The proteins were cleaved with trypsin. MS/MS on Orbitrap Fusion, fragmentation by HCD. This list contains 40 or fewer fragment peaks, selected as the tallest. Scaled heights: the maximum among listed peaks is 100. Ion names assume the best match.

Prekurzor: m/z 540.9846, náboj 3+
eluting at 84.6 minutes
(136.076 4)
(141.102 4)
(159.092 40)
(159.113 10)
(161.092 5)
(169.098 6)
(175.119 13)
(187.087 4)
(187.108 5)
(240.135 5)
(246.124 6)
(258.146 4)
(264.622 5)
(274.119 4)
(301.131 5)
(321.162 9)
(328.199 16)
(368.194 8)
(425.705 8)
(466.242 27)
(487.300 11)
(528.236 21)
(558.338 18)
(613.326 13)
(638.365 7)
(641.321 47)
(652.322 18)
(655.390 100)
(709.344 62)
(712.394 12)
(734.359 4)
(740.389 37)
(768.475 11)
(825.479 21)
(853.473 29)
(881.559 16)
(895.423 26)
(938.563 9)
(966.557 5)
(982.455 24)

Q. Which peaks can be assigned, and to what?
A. 175.12 -> y1, 487.30 -> y4, 558.34 -> y5, 655.39 -> y6, 328.20 -> y6++, 768.48 -> y7, 881.56 -> y8, 528.24 -> b4, 264.62 -> b4++, 641.32 -> b5, 321.16 -> b5++, 740.39 -> b6, 853.47 -> b7, 966.56 -> b8, 638.37 -> y6-NH3, 613.33 -> a5, 712.39 -> a6, 825.48 -> a7, 938.56 -> a8, 141.10 -> internal PA-CO, 169.10 -> internal PA, 240.14 -> internal PAA, 368.19 -> internal PAAQ

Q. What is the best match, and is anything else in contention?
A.
- RC(cam)PNLVLLPAAQIR	very strong, 99%

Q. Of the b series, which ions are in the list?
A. b4, b5, b6, b7 and b8.

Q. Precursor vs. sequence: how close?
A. Taking 540.9837 as the calculated m/z, the error equals +1.6 ppm.

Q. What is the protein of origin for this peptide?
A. Septum site-determining protein MinD (minD, D5RC51), residues 80 to 93.

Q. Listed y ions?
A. y1, y4, y5, y6, y7 and y8.